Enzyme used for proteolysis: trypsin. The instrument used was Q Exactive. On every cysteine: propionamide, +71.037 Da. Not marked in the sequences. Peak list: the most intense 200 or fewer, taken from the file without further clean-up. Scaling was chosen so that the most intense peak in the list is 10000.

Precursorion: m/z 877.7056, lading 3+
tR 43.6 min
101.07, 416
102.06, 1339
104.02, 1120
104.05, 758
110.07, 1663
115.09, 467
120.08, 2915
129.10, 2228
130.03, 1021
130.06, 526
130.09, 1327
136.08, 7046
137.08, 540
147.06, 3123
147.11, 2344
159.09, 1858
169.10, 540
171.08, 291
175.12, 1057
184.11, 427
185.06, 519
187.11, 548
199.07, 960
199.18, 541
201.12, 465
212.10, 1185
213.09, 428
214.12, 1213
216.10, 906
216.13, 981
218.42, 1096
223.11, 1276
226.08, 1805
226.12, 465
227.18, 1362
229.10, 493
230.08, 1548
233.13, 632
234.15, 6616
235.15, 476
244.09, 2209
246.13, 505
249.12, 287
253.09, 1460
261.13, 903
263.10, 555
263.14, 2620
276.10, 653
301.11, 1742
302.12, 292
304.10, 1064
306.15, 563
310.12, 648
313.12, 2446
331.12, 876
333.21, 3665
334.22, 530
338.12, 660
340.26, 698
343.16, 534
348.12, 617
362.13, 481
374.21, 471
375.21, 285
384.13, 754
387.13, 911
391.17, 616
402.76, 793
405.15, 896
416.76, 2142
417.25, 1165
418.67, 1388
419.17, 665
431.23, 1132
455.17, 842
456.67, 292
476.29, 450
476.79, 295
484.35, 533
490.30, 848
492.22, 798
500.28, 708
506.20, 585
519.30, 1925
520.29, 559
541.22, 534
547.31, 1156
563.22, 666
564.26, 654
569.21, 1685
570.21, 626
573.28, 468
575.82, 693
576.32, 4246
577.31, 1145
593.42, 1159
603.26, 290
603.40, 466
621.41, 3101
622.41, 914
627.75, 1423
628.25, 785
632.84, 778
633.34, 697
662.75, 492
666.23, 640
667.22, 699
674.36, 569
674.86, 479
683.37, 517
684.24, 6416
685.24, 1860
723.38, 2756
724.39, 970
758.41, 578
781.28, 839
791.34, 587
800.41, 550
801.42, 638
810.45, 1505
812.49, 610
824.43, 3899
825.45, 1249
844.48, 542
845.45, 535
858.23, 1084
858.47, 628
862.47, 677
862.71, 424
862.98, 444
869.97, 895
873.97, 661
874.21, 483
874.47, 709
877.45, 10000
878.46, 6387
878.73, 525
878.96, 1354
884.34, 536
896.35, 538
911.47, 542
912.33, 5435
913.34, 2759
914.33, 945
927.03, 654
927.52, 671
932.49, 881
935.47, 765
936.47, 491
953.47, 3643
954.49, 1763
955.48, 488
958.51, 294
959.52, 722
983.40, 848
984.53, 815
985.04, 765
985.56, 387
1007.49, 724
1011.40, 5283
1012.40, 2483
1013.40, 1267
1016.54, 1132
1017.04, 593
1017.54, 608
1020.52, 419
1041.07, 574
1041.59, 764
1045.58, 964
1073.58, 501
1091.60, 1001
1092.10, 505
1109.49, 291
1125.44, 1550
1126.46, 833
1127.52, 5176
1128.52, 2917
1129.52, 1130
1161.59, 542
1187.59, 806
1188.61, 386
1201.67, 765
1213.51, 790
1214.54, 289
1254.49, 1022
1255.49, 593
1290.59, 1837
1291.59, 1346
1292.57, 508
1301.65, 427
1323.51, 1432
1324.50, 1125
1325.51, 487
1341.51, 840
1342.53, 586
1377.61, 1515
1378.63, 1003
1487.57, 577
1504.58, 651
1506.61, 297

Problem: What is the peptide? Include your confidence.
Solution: NDAMHDPMVNESYCETFGWVSK
Reliability: confident, 99%
Runners-up: none

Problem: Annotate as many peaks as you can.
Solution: 102.06 imm(E), 104.05 imm(M), 110.07 imm(H), 120.08 imm(F), 129.10 y_1-H2O+, 130.09 y_1-NH3+, 136.08 imm(Y), 137.08 imm(Y) iso1, 147.11 y_1+, 159.09 imm(W), 169.10 int VS-H2O, 187.11 int VS, 213.09 int DP, 214.12 int VN, 216.13 y_2-H2O+, 229.10 int PM, 230.08 b_2+, 234.15 y_2+, 235.15 y_2+ iso1, 249.12 int TF, 253.09 int HD, 276.10 b_5-H2O++, 301.11 b_3+, 302.12 b_3+ iso1, 304.10 int CE, 306.15 int TFG, 310.12 int YC-CO, 313.12 int NES-H2O, 331.12 int NES, 333.21 y_3+, 334.22 y_3+ iso1, 338.12 int YC, 343.16 int VNE, 384.13 int MHD, 387.13 int CET-H2O, 405.15 int CET, 455.17 int DAMH, 456.67 b_8++, 506.20 b_9++, 519.30 y_4+, 541.22 a_5+, 563.22 b_10++, 564.26 y_9++, 569.21 b_5+, 576.32 y_5+, 627.75 b_11++, 628.25 b_11++ iso1, 662.75 b_12-NH3++, 666.23 b_6-H2O+, 667.22 b_6-NH3+, 684.24 b_6+, 685.24 b_6+ iso1, 723.38 y_6+, 724.39 y_6+ iso1, 781.28 b_7+, 824.43 y_7+, 884.34 a_8+, 912.33 b_8+, 913.34 b_8+ iso1, 935.47 y_8-H2O+, 936.47 y_8-H2O+ iso1, 953.47 y_8+, 983.40 a_9+, 1011.40 b_9+, 1012.40 b_9+ iso1, 1013.40 b_9+ iso2, 1125.44 b_10+, 1126.46 b_10+ iso1, 1127.52 y_9+, 1128.52 y_9+ iso1, 1129.52 y_9+ iso2, 1254.49 b_11+, 1255.49 b_11+ iso1, 1290.59 y_10+, 1291.59 y_10+ iso1, 1323.51 b_12-H2O+, 1324.50 b_12-H2O+ iso1, 1325.51 b_12-H2O+ iso2, 1341.51 b_12+, 1377.61 y_11+, 1487.57 b_13-NH3+, 1504.58 b_13+

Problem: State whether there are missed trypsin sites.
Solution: Missed sites: 0.